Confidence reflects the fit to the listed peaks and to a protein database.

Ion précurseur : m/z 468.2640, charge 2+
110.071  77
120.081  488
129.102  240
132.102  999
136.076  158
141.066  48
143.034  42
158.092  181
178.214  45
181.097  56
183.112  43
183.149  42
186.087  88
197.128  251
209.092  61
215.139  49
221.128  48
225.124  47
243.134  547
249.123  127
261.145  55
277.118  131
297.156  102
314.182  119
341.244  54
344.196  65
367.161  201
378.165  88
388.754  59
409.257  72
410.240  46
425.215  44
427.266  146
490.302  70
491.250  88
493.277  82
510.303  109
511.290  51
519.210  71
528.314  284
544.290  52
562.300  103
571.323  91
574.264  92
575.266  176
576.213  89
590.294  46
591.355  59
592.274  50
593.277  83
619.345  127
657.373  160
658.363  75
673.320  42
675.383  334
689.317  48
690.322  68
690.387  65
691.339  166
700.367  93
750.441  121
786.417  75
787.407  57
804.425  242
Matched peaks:
ion	m/z
y1 +L	132.102
y2 +E	261.145
y6	750.441
b2 +NA	186.087
b3 +K	314.182
b4 +I	427.266
b5 +T	528.314
b6 +F	675.383
b7 +E	804.425
y2-H2O	243.134
y4-H2O	491.250
b3-NH3	297.156
b4-H2O	409.257
b4-NH3	410.240
b5-H2O	510.303
b5-NH3	511.290
b6-H2O	657.373
b6-NH3	658.363
b7-H2O	786.417
a2	158.092
int(IT-H2O)	197.128
int(IT)	215.139
int(TF-CO)	221.128
int(TF)	249.123
int(FE)	277.118
int(TFE)	378.165
int(KITF)	490.302
F immonium	120.081
Hits:
1. NAKITFEL (0.99)
Modified residues: none; Intensity explained: 64%; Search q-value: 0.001; From protein: Inter-alpha-trypsin inhibitor heavy chain H4 (ITIH4, Q14624); Protein positions: 137-144; Species: Homo sapiens; Stretches of unproven order: N1-A2

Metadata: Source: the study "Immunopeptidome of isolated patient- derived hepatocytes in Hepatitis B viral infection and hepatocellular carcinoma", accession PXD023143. The material is from Homo sapiens. Sample details: extract: HLA-I bound peptides (immunoprecipitation). Keep in mind that nobody digested this sample with a protease before measuring it. The instrument in this experiment was Orbitrap Fusion Lumos; ions were fragmented by HCD.